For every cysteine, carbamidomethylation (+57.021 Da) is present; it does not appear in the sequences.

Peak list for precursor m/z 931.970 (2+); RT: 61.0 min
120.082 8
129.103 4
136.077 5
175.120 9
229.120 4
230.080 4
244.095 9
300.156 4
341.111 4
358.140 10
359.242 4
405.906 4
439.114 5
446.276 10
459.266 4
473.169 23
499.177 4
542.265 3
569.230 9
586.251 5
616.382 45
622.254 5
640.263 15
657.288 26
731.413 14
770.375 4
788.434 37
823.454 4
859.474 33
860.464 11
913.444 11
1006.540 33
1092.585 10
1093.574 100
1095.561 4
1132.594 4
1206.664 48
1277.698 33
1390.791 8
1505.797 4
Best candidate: DNQDLAISFAGN[+0.9840]GLSALR
Confidence: 99%
Modifications: deamidation on N12
Calculated monoisotopic mass: 1861.9170 Da
Observed mass: 1861.925 Da
Peaks accounted for: 175.12 is y1, 359.24 is y3, 446.28 is y4, 616.38 is y6, 731.41 is y7, 788.43 is y8, 859.47 is y9, 1006.54 is y10, 1093.57 is y11, 1206.66 is y12, 1277.70 is y13, 1390.79 is y14, 1505.80 is y15, 230.08 is b2, 358.14 is b3, 473.17 is b4, 586.25 is b5, 657.29 is b6, 770.38 is b7, 341.11 is b3-17, 569.23 is b5-17, 640.26 is b6-17, 229.12 is int(DL), 244.10 is int(QD), 300.16 is int(DLA), 120.08 is Imm-F

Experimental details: The analysed material came from Homo sapiens. For these spectra the fragmentation method was HCD.